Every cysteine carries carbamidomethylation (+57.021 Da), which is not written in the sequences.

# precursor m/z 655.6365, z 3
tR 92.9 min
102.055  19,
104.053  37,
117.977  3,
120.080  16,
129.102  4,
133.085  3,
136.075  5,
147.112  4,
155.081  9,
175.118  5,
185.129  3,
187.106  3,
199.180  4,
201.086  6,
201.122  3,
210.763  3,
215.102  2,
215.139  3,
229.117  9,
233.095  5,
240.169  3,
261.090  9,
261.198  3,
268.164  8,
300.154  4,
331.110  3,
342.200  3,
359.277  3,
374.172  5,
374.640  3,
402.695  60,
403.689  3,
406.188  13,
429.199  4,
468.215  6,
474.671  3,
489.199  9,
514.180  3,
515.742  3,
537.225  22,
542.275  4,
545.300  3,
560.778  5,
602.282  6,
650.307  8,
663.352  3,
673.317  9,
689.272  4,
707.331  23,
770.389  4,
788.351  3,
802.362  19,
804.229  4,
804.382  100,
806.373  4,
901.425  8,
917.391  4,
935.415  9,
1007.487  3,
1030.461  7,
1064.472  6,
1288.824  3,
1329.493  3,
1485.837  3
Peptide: MELDLAEVEMPGLMACR (0.99)
Molecular formula: C81H137N21O27S4; Calculated mass: 1963.8876 Da; Precursor error: +0.1 ppm; Matched intensity: 77%; Source protein: Adenosylhomocysteinase (AXG93_4360s1170, A0A176W2L4); Taxon: Marchantia polymorpha; Order taken from the database: M1-E2, A15-C16
Assignments: 102.055 (E immonium), 104.053 (M immonium), 155.081 (int(PG)), 175.118 (y1), 185.129 (int(LA)), 201.086 (int(AE)), 201.122 (int(LD-CO)), 229.117 (int(LD)), 233.095 (a2), 261.090 (b2), 268.164 (int(PGL)), 300.154 (int(DLA)), 342.200 (int(LDL)), 374.172 (b3), 402.695 (y7^2), 406.188 (y3), 429.199 (int(DLAE)), 468.215 (y8^2), 489.199 (b4), 537.225 (y4), 602.282 (b5), 650.307 (y5), 673.317 (b6), 707.331 (y6), 802.362 (b7), 804.382 (y7), 901.425 (b8), 935.415 (y8), 1030.461 (b9), 1064.472 (y9)

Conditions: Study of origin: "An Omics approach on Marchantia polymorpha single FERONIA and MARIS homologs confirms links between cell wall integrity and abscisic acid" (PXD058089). Sample organism: Marchantia polymorpha. The sample: run type: fraction series; material: thallus with rhizoids; pooled conditions: Tak-1, Tak-2, Mpfer-1, Mpmri-1; extract: strong cation exchange fractionation; fraction: SCX fraction 5. Enzyme used for proteolysis: trypsin. Instrument and fragmentation method: Q Exactive Plus, HCD.